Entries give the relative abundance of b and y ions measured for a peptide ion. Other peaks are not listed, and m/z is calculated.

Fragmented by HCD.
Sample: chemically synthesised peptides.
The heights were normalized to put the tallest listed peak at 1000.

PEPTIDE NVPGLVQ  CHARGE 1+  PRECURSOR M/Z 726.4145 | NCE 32
513.3031; 1000 y5
246.1448; 180 y2
481.2769; 90 b5
147.0764; 80 y1
214.1186; 70 b2
580.3453; 50 b6
359.2289; 20 y3
612.3715; 20 y6
368.1928; 10 b4

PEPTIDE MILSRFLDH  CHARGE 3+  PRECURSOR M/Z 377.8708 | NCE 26
444.2403; 1000 y7²⁺
500.7823; 490 y8²⁺
156.0768; 410 y1
774.3893; 180 y6
387.6983; 120 y6²⁺
271.1037; 100 y2
445.2479; 80 b4
245.1318; 60 b2
887.4734; 50 y7
531.2562; 30 y4
384.1878; 20 y3

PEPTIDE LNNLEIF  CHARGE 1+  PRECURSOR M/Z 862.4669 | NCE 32
342.1772; 1000 b3
228.1343; 760 b2
584.3038; 270 b5
455.2613; 250 b4
166.0863; 50 y1
279.1703; 50 y2
697.3879; 50 b6
635.3399; 30 y5

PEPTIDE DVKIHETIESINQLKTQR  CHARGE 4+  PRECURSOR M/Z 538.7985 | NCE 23
608.8359; 1000 y10²⁺
544.3146; 667 y9²⁺
646.6971; 667 y16³⁺
665.3779; 333 y11²⁺

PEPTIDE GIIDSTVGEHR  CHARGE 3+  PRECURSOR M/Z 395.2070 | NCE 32
498.2419; 1000 y4
597.3104; 490 y5
312.1779; 420 y2
785.3900; 330 y7
900.4170; 300 y8
175.1190; 260 y1
698.3580; 190 y6
171.1128; 170 b2
299.1588; 80 y5²⁺
393.1987; 70 y7²⁺
441.2205; 70 y3
450.7121; 60 y8²⁺
349.6826; 50 y6²⁺
249.6246; 30 y4²⁺
507.2542; 20 y9²⁺

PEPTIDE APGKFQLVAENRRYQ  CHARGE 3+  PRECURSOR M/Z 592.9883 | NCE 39
712.3757; 1000 y11²⁺
804.9339; 890 y13²⁺
638.8415; 390 y10²⁺
574.8122; 250 y9²⁺
776.4232; 220 y12²⁺
169.0972; 190 b2
368.6961; 180 y5²⁺
147.0764; 170 y1
853.4603; 150 y14²⁺
518.2701; 100 y8²⁺
736.3849; 70 y5
466.2408; 60 y3
226.1186; 50 b3
468.7359; 40 y7²⁺
310.1397; 20 y2
354.2136; 20 b4
629.3406; 20 b6
865.4275; 20 y6
936.4646; 20 y7
1035.5330; 20 y8
1148.6171; 20 y9
433.2174; 10 y6²⁺

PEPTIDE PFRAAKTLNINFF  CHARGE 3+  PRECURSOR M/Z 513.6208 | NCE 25
166.0863; 1000 y1
613.8538; 840 b11²⁺
687.3881; 800 b12²⁺
313.1547; 290 y2
556.8324; 210 b10²⁺
500.2903; 100 b9²⁺
543.3038; 60 b5
443.2689; 50 b8²⁺
401.2296; 30 b3
336.2030; 20 b6²⁺
472.2667; 20 b4
540.2817; 20 y4
671.3987; 20 b6
999.5734; 20 b9
427.1976; 10 y3
569.8164; 10 y10²⁺
885.5305; 10 b8
1112.6575; 10 b10

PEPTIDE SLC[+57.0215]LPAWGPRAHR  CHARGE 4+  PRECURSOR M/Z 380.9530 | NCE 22
440.2385; 1000 y7²⁺
524.2834; 950 y9²⁺
475.7570; 440 y8²⁺
347.1988; 380 y6²⁺
361.1540; 210 b3
349.8580; 200 y9³⁺
474.2381; 180 b4
175.1190; 70 y1
318.6881; 70 y5²⁺
571.2908; 70 b5
201.1234; 60 b2
293.8281; 40 y7³⁺
387.5527; 20 y10³⁺
580.8254; 20 y10²⁺
642.3279; 20 b6

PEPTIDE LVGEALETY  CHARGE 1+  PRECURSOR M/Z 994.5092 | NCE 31
470.2609; 1000 b5
283.1288; 450 y2
213.1598; 430 b2
583.3450; 350 b6
399.2238; 340 b4
270.1812; 330 b3
712.3876; 230 b7
182.0812; 180 y1

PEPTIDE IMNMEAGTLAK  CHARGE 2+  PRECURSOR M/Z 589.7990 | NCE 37
560.3402; 1000 y6
934.4662; 920 y9
689.3828; 700 y7
489.3031; 640 y5
245.1318; 630 b2
820.4233; 510 y8
359.1747; 490 b3
218.1499; 480 y2
331.2340; 440 y3
1065.5067; 330 y10
147.1128; 260 y1
432.2816; 240 y4
490.2152; 50 b4
619.2578; 20 b5

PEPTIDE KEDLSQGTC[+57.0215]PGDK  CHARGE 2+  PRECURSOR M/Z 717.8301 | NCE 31
416.2140; 1000 y4
949.4044; 580 y9
1177.5154; 460 y11
734.3138; 440 y7
1306.5580; 340 y12
1019.4462; 330 b9
1062.4884; 300 y10
147.1128; 270 y1
576.2446; 230 y5
1288.5474; 210 b12
373.1718; 200 b3
862.3723; 180 y8
486.2558; 150 b4
258.1448; 140 b2
859.4156; 130 b8
677.2923; 120 y6
262.1397; 100 y2
319.1612; 100 y3
701.3464; 60 b6
758.3679; 50 b7
1173.5205; 50 b11